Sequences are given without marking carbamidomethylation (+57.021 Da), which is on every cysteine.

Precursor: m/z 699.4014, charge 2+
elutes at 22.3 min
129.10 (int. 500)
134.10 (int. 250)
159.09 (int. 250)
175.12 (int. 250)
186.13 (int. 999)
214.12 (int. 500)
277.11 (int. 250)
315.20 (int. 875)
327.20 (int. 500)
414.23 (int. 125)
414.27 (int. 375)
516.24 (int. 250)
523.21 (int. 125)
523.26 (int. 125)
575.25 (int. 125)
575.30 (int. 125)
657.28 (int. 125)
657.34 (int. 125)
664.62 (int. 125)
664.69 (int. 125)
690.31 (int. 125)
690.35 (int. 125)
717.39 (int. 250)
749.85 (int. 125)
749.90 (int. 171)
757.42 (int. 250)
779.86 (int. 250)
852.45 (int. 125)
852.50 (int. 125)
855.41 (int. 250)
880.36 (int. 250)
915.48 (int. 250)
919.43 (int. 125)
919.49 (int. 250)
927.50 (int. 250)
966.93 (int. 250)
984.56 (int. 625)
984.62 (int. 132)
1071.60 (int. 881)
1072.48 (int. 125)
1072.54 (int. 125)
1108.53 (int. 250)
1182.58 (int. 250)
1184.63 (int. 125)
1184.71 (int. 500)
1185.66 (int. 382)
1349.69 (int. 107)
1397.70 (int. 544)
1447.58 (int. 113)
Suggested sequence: NVLSGDSVVLVPAK (fairly high, 90%)
Modifications: none; Mass error: -3.1 ppm; Observed mass: 1396.788 Da; Stretches of unproven order: N1-V2, G5-L10, P12-K14
Peak identities:
  129.10 y1-H2O
  186.13 a2
  214.12 b2
  315.20 y3
  327.20 b3
  414.23 b4
  414.27 y4
  984.56 y10
  1071.60 y11
  1184.71 y12

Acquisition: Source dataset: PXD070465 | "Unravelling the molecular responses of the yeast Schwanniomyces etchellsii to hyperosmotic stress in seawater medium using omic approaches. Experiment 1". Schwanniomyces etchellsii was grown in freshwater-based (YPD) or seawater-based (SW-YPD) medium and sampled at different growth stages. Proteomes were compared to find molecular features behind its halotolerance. Sample details: organism: Schwanniomyces etchellsii; strain: CECT 11406; material: yeast cells. The enzyme used for digestion was trypsin. Tandem mass spectra were obtained on TripleTOF 6600+.